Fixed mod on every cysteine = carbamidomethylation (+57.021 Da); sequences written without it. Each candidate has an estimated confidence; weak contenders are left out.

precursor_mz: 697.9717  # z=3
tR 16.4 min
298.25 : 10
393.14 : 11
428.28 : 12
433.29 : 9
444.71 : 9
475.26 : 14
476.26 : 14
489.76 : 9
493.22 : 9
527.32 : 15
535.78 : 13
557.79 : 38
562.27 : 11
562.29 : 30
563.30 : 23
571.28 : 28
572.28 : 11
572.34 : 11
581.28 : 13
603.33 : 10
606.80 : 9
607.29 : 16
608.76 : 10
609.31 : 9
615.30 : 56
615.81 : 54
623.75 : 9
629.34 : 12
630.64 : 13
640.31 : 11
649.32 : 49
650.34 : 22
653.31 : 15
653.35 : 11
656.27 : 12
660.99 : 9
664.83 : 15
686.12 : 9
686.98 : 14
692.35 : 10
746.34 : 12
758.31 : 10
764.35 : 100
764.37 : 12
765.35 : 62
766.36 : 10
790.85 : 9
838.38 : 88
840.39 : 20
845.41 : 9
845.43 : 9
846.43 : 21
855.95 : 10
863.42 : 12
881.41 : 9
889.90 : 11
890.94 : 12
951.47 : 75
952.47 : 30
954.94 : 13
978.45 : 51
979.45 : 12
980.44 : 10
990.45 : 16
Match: IAESLDANLYDVDSSNEGR with an aluminium ion in place of three protons (+23.958 Da) (unlocalised)
Assignment confidence: very likely, 90%
Next best: none close
Species: Saccharomyces cerevisiae
Interpreted peaks: 475.26 -> y4, 476.26 -> b9++, 489.76 -> y9++, 557.79 -> b10++, 562.29 -> y5, 571.28 -> y10++, 615.30 -> b11++, 649.32 -> y6, 650.34 -> y6 iso1, 653.31 -> b6, 664.83 -> b12++, 692.35 -> precursor-H2O+++, 746.34 -> y7-H2O, 764.35 -> y7, 838.38 -> b8, 845.41 -> y8-H2O, 846.43 -> y15++ or y8-NH3, 863.42 -> y8, 889.90 -> y16++, 951.47 -> b9, 952.47 -> b9 iso1, 978.45 -> y9, 979.45 -> y9 iso1

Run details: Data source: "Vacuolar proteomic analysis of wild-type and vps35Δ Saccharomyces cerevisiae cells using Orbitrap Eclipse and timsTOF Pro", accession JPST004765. Organism of origin: Saccharomyces cerevisiae. Vacuoles isolated from stationary-phase yeast cells; label-free LC-MS/MS acquired on Orbitrap Eclipse and timsTOF Pro for cross-validation. Conditions of this sample: strain: BY4741; material: isolated vacuoles; genotype: vps35 deletion; time: stationary phase. Peptides were produced with trypsin as the protease. Fragments were measured at unit resolution, so match them within 0.5 m/z.